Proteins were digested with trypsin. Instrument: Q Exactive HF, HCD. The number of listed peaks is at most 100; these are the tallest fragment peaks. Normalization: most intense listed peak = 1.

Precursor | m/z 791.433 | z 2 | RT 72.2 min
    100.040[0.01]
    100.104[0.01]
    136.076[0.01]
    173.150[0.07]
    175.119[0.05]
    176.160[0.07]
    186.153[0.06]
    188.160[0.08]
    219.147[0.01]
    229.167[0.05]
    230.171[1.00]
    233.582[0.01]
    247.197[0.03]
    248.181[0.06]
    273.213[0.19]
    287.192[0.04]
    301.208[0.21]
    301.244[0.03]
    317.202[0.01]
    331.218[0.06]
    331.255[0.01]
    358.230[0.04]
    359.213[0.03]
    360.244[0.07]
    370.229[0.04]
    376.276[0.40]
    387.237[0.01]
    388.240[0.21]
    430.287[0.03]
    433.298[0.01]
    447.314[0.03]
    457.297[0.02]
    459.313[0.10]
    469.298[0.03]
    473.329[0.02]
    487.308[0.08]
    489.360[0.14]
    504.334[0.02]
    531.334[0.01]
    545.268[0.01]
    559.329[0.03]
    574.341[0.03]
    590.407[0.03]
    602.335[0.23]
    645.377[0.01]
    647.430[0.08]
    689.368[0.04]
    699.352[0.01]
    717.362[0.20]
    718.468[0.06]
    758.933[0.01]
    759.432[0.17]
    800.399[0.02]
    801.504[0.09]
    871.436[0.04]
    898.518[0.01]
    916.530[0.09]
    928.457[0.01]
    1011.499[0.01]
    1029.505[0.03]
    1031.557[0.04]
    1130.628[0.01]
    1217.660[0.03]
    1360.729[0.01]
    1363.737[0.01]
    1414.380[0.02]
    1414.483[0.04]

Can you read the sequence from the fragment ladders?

Precursor m/z 791.433, charge 2+, neutral mass 1580.851 Da.

y ions: C-terminus first, starting mass water plus a proton (19.018):
y1 376.276: +357.258 = K(+229.16)
y2 489.360: +113.084 = L/I
y3 590.407: +101.047 = T
y4 647.430: +57.023 = G
y5 718.468: +71.038 = A
Subtract the last y ion from the whole peptide (MH+): 863.39 = an unresolved gap

The b-ion series, read from the N-terminus, with a start of 1.007 (one proton):
b1 301.208: +300.201 = A with the terminal +229.16
b2 388.240: +87.032 = S
b3 487.308: +99.068 = V
b4 602.335: +115.027 = D
b5 717.362: +115.027 = D

Joining the ladders at b 717.362 and y 718.468: 147.04 = M(+15.99)

Assigned peptide [TMT6plex]-ASVDDM[Oxidation]AGTLK[TMT6plex], theoretical mass 1580.849 Da. The masses do not tell L from I, so that choice is not read from the ladders.

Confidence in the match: 99%
Peak assignments: y1 at 376.276; y2 at 489.360; y3 at 590.407; y4 at 647.430; y5 at 718.468; b1 at 301.208; b2 at 388.240; b3 at 487.308; b4 at 602.335; b5 at 717.362; y6-CH4SO at 801.504; y7-CH4SO at 916.530; y8-CH4SO at 1031.557; y9-CH4SO at 1130.628; y10-CH4SO at 1217.660; b2-H2O at 370.229; b3-H2O at 469.298; b5-H2O at 699.352; b6-CH4SO at 800.399; b7-CH4SO at 871.436; b8-CH4SO at 928.457; b9-CH4SO at 1029.505; a1 at 273.213; a2 at 360.244; a3 at 459.313; a4 at 574.341; a5 at 689.368; prec-CH4SO^2 at 759.432; cleaved tag at 230.171